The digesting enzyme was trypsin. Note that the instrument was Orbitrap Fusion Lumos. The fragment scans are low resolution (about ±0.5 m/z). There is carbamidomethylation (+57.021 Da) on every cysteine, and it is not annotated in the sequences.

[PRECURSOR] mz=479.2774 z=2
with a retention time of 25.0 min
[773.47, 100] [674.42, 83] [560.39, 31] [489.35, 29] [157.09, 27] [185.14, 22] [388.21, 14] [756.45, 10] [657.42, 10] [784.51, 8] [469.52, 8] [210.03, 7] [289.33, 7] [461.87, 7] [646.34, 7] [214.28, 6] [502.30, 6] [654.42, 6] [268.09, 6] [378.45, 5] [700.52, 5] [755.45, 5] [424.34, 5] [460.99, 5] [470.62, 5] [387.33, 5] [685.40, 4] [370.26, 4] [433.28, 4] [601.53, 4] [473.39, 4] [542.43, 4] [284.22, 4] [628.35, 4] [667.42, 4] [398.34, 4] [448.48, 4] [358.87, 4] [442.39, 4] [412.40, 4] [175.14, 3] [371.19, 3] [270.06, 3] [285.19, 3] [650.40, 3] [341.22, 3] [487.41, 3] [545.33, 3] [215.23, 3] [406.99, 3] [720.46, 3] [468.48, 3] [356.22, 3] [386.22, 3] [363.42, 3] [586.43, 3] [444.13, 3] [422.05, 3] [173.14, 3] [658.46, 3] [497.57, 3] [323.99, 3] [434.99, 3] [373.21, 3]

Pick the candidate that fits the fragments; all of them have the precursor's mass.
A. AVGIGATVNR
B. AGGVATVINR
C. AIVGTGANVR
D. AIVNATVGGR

Option D, AIVNATVGGR.

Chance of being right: 99%
Annotated peaks:
- 773.47: y8
- 674.42: y7
- 560.39: y6
- 489.35: y5
- 157.09: a2 or y1-18
- 185.14: b2
- 388.21: y4
- 756.45: y8-17
- 657.42: y7-17
- 289.33: y3
- 284.22: b3
- 398.34: b4
- 175.14: y1
- 658.46: y7-17 13C